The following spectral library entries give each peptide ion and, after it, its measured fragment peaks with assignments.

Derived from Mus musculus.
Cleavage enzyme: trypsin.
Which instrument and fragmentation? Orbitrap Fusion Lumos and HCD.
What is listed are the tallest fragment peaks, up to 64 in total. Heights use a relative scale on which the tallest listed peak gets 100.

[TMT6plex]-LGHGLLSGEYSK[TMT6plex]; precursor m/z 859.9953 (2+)
120.081 5
136.076 6 Y immonium
173.150 7
175.119 6
176.160 5
178.199 28
178.206 26
186.153 6
188.160 5
195.088 6 int(GH)
230.170 100 tag ion
231.097 5
245.077 9
315.259 9 a1+
329.238 5
343.254 15 b1+
349.244 6
376.276 28 y1+
377.238 7
400.275 18 b2+
463.308 12 y2+
509.340 19 a3+
537.334 19 b3+
577.354 4
594.356 25 b4+
626.371 19 y3+
645.459 9
671.397 4
679.445 18 a5+
685.377 6
707.439 35 b5+
745.323 4
755.412 6 y4+
792.527 7 a6+
812.434 20 y5+
820.522 17 b6+
850.990 12 prec-H2O++
889.543 5 b7-H2O+
899.465 38 y6+
907.554 8 b7+
957.402 11
964.576 6 b8+
1012.549 23 y7+
1065.619 7 a9+
1074.568 6
1093.618 20 b9+
1125.634 10 y8+
1182.653 39 y9+
1228.688 6 a10+
1256.680 6 b10+
1319.711 12 y10+
1341.782 11
1342.785 16
1361.720 5
1376.732 17 y11+
1489.824 10
1543.846 6
1545.858 4
1546.845 7
1560.858 21
1561.860 27
1563.866 28
1564.707 6
1564.865 34
Confidence: secure, 99%

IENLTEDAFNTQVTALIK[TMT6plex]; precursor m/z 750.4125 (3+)
120.081 19 F immonium
136.076 6
145.097 4 int(TA-CO)
173.092 5 int(TA)
178.202 13
183.113 7
188.103 3 int(NT-CO)
198.087 6 int(NT-H2O)
200.139 12 int(NL-CO)
211.108 3
212.103 3 int(TQ-H2O)
215.139 20 a2+
216.098 7 int(NT)
226.082 3 int(EN-H2O)
228.134 8 int(NL)
230.113 8 int(TQ)
230.170 22 tag ion
243.134 25 b2+
244.093 7 int(EN)
254.150 4
262.119 5 int(FN)
286.176 3 int(TAL)
294.145 5
311.172 10
312.156 4
316.114 4 int(EDA)
326.146 3 int(NTQ-H2O)
327.130 3
329.182 5 a3+
339.166 3 b3-H2O+
344.157 3 int(NTQ)
345.156 4 int(FNT-H2O)
346.125 6 int(TED)
357.177 30 b3+
363.167 3 int(FNT)
376.276 100 y1+
417.161 5 int(TEDA)
422.204 4
423.188 4
440.214 6
442.266 7 a4+
458.225 3 int(ENLT)
470.261 6 b4+
489.360 97 y2+
553.299 3 b5-H2O+
571.309 3 b5+
602.444 59 y3+
660.263 4
673.371 4
673.481 37 y4+
682.341 3 b6-H2O+
753.434 3
773.336 3
774.528 63 y5+
779.322 3
786.455 4
815.377 4 b7+
868.404 3 b8-H2O+
869.391 5 b8-NH3+
873.597 18 y6+
886.415 6 b8+
954.512 4
1001.654 4 y7+
1033.483 4 b9+
Confidence: secure, 99%